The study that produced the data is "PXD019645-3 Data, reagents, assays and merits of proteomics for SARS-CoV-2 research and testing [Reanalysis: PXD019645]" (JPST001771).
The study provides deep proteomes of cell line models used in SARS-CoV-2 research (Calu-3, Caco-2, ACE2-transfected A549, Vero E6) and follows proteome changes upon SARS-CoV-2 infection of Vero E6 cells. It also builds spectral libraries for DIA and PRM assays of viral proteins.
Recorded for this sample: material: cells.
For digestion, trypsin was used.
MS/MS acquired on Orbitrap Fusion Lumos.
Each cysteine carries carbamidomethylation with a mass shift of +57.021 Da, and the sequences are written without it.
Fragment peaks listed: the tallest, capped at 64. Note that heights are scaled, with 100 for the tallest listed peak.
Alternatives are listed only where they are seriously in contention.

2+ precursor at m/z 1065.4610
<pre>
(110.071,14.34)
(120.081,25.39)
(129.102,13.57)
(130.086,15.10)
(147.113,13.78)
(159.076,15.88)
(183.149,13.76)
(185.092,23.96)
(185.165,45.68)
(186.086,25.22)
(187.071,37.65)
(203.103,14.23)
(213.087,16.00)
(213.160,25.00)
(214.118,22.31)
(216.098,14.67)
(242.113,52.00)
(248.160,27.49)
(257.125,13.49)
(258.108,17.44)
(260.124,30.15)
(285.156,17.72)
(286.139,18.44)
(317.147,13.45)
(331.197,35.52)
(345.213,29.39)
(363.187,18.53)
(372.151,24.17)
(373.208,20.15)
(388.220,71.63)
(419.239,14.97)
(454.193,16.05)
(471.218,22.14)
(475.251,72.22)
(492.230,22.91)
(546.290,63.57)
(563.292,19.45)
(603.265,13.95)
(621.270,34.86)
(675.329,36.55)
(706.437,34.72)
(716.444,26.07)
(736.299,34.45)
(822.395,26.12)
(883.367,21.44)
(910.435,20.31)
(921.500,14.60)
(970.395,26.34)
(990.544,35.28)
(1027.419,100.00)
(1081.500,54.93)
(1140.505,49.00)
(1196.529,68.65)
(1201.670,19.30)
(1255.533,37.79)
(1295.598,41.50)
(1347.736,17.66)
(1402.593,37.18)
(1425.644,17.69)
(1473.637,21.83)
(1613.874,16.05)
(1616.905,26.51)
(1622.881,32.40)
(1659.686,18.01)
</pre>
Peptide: GEVNAADAFDIGSFDEEDTK
Certainty: 0.99
Theoretical neutral mass: 2128.9073 Da | Precursor error: +0.1 ppm | Share of listed intensity explained: 39% | Backbone bonds with an ion: 16 of 19 | Measured neutral mass: 2128.907 Da
Fragment matches: 147.113 y1 | 248.160 y2 | 363.187 y3 | 492.230 y4 | 621.270 y5 | 736.299 y6 | 883.367 y7 | 970.395 y8 | 1027.419 y9 | 1140.505 y10 | 1255.533 y11 | 1402.593 y12 | 1473.637 y13 | 1659.686 y15 | 187.071 b2 | 286.139 b3 | 471.218 b5 | 129.102 y1-H2O | 130.086 y1-NH3 | 603.265 y5-H2O | 454.193 b5-NH3 | 159.076 a2 | 257.125 internal-NAA | 258.108 internal-AAD | 285.156 internal-VNA | 372.151 internal-NAAD | 120.081 Imm-F